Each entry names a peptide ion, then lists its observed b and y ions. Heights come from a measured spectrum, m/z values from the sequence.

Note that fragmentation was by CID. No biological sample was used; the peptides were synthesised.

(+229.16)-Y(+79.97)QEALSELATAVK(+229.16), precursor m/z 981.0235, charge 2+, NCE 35
1585.771; 490 b12+,
1488.847; 160 y12+,
1486.703; 90 b11+,
1415.666; 40 b10+,
1360.788; 110 y11+,
1314.618; 390 b9+,
1243.581; 480 b8+,
1231.746; 340 y10+,
1160.709; 290 y9+,
1130.497; 400 b7+,
1047.625; 579 y8+,
1001.454; 50 b6+,
960.593; 320 y7+,
914.422; 999 b5+,
831.550; 480 y6+,
801.338; 450 b4+,
744.927; 20 y12++,
730.301; 380 b3+,
718.466; 440 y5+,
647.429; 370 y4+,
601.258; 150 b2+,
546.381; 290 y3+,
475.344; 330 y2+,
473.200; 120 b1+,
376.276; 729 y1+

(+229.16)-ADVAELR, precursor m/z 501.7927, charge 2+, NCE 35
828.466; 90 b6+,
715.382; 999 b5+,
702.378; 30 y6+,
587.351; 300 y5+,
586.340; 140 b4+,
515.303; 60 b3+,
488.283; 20 y4+,
417.246; 80 y3+,
416.234; 320 b2+,
301.207; 30 b1+,
288.203; 859 y2+,
175.119; 80 y1+

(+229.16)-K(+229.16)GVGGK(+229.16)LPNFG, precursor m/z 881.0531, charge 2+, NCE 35
1327.903; 170 b7+,
1214.819; 110 b6+,
1174.678; 230 y10+,
1117.657; 30 y9+,
1018.588; 140 y8+,
961.567; 50 y7+,
904.545; 10 y6+,
857.561; 70 b5+,
843.537; 270 b10++,
800.539; 100 b4+,
770.003; 689 b9++,
743.518; 160 b3+,
712.981; 60 b8++,
664.455; 999 b7++,
644.450; 60 b2+,
607.913; 629 b6++,
587.428; 240 b1+,
559.332; 60 y9++,
547.287; 30 y5+,
509.798; 10 y8++,
434.203; 50 y4+

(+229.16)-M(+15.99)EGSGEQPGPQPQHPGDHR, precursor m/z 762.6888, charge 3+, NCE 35
1343.610; 44 b11+,
1322.635; 29 y12+,
1225.582; 15 y11+,
1168.561; 15 y10+,
1118.499; 44 b9+,
1056.474; 118 b18++,
987.944; 999 b17++,
964.424; 264 b7+,
943.449; 132 y8+,
901.920; 29 b15++,
890.909; 15 y17++,
853.394; 220 b14++,
836.366; 88 b6+,
725.850; 59 y13++,
718.338; 103 y6+,
707.323; 29 b5+,
661.821; 264 y12++,
650.302; 29 b4+,
584.784; 44 y10++,
581.279; 206 y5+,
563.270; 29 b3+,
472.228; 44 y8++,
312.178; 309 y2+

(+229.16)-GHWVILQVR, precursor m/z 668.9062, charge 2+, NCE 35
1162.693; 470 b8+,
1063.625; 450 b7+,
1050.621; 450 y8+,
935.566; 370 b6+,
913.562; 999 y7+,
822.482; 679 b5+,
727.482; 759 y6+,
709.398; 769 b4+,
628.414; 629 y5+,
610.330; 629 b3+,
581.850; 410 b8++,
532.316; 679 b7++,
525.814; 170 y8++,
515.330; 320 y4+,
468.287; 320 b6++,
457.285; 50 y7++,
424.251; 579 b2+,
411.745; 909 b5++,
402.246; 140 y3+,
355.203; 549 b4++,
314.711; 20 y5++,
287.192; 260 b1+,
274.187; 80 y2+,
258.169; 40 y4++

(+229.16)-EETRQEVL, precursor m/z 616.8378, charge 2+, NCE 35
1002.505; 33 b6+,
874.463; 117 y7+,
745.404; 516 b4+,
644.373; 50 y5+,
589.303; 283 b3+,
551.291; 999 b7++,
501.756; 882 b6++,
488.255; 782 b2+,
437.235; 200 b5++,
373.206; 200 b4++,
360.213; 50 y3+,
359.213; 150 b1+,
231.170; 33 y2+

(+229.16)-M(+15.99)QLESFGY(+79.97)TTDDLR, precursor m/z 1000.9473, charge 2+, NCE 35
1826.776; 170 b13+,
1713.692; 999 b12+,
1624.689; 60 y13+,
1598.665; 380 b11+,
1496.630; 160 y12+,
1483.638; 30 b10+,
1383.546; 160 y11+,
1382.590; 50 b9+,
1281.542; 160 b8+,
1254.504; 819 y10+,
1167.472; 310 y9+,
1038.513; 90 b7+,
1020.403; 320 y8+,
981.491; 250 b6+,
963.382; 290 y7+,
834.423; 180 b5+,
812.848; 250 y13++,
748.819; 190 y12++,
747.391; 559 b4+,
720.352; 220 y6+,
692.277; 20 y11++,
627.756; 40 y10++,
619.305; 130 y5+,
618.348; 210 b3+,
518.257; 80 y4+,
510.705; 10 y8++,
505.264; 150 b2+,
403.230; 470 y3+,
377.206; 170 b1+,
288.203; 629 y2+

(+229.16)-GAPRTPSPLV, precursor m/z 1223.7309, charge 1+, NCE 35
1106.652; 779 b9+,
993.568; 100 b8+,
937.547; 160 y9+,
896.515; 420 b7+,
866.509; 999 y8+,
809.483; 40 b6+,
769.457; 30 y7+,
712.430; 509 b5+,
613.356; 80 y6+,
611.383; 709 b4+,
512.308; 90 y5+,
455.282; 60 b3+,
415.255; 10 y4+,
358.229; 260 b2+